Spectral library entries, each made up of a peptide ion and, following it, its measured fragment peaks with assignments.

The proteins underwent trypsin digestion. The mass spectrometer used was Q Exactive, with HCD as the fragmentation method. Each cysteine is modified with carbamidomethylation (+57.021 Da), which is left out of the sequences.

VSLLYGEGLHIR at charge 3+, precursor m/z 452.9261
1058.577,10
944.491,56 = y8
781.430,100 = y7
729.444,9
724.403,20 = y6
722.408,12
616.365,18
595.367,50 = y5
575.344,10
500.271,8
472.749,20 = y8^2
435.333,52
434.215,16
425.259,20 = y3
410.232,11
391.215,14 = y7^2
353.703,10 = y6-H2O^2
339.203,9
322.247,10
314.207,12 = internal SLL
288.201,14 = y2
282.180,19 = b3-H2O
251.150,11 = internal LH
249.158,32
221.091,13 = internal YG
201.123,51 = internal SL
199.180,22
193.096,10 = internal YG-CO
187.107,18 = b2
182.080,13
175.119,29 = y1
173.128,75 = internal SL-CO
159.113,33 = a2
157.097,12
147.112,20
147.076,12
136.076,95 = immonium Y
129.102,21
120.081,40
110.071,19 = immonium H
Probability correct: 0.99